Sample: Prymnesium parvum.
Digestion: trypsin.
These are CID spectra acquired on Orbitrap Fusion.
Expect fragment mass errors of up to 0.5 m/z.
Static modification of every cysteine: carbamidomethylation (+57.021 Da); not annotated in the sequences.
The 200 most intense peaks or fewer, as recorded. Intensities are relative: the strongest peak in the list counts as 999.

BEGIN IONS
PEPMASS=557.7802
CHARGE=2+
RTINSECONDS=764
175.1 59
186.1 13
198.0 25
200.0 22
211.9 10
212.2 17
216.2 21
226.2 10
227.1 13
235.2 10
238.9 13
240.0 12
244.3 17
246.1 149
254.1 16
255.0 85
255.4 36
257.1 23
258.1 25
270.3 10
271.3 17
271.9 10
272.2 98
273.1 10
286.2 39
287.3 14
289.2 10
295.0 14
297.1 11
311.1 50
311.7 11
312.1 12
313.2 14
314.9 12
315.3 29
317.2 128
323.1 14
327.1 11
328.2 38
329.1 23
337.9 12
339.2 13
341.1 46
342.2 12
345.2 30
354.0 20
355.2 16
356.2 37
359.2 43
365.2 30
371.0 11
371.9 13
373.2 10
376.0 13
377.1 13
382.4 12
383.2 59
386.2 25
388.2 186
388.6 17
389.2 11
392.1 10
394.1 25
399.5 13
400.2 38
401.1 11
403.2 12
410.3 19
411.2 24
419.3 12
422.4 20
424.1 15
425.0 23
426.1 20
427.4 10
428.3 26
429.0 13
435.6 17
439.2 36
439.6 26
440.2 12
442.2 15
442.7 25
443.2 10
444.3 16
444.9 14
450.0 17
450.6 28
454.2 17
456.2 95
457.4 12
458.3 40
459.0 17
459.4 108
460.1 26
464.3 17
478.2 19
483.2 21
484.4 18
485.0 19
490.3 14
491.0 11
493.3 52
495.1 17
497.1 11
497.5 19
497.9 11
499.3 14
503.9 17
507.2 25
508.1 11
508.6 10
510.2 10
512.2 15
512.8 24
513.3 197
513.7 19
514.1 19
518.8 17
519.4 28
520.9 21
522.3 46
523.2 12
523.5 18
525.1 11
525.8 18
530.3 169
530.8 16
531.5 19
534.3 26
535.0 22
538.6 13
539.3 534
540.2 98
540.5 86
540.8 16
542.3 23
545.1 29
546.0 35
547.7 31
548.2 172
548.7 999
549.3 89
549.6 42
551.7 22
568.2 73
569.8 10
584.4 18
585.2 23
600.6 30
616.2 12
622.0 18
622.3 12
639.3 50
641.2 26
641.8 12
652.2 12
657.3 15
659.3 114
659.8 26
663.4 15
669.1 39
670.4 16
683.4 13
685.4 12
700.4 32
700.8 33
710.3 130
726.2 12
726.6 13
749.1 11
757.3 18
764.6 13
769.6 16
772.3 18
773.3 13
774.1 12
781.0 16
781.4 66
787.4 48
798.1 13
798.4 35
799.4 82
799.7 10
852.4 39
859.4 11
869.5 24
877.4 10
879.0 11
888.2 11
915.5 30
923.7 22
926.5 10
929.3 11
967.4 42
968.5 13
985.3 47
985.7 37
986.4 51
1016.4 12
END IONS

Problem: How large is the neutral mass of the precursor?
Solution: Subtract 1.00728 from the m/z and multiply the result by 2: 1113.546 Da.

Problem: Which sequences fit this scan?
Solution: QAQQEAAAAAR 0.99

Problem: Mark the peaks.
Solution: y1+ 175.1, b2+ 200.0, y2+ 246.1, b3-NH3+ 311.1, y3+ 317.2, b3+ 328.2, y4+ 388.2, a4+ 428.3, b4-NH3+ 439.2, b4+ 456.2, b4+ 13C 457.4, y5+ 459.4, y6-NH3+ 513.3, y6+ 530.3, precursor-H2O++ 548.7, b6-NH3+ 639.3, y7+ 659.3, b7-NH3+ 710.3, b8-NH3+ 781.4, y8+ 787.4, b8+ 798.4, b9-NH3+ 852.4, b9+ 869.5, y9+ 915.5

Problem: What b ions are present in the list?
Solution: b2, b3, b4, b8 and b9.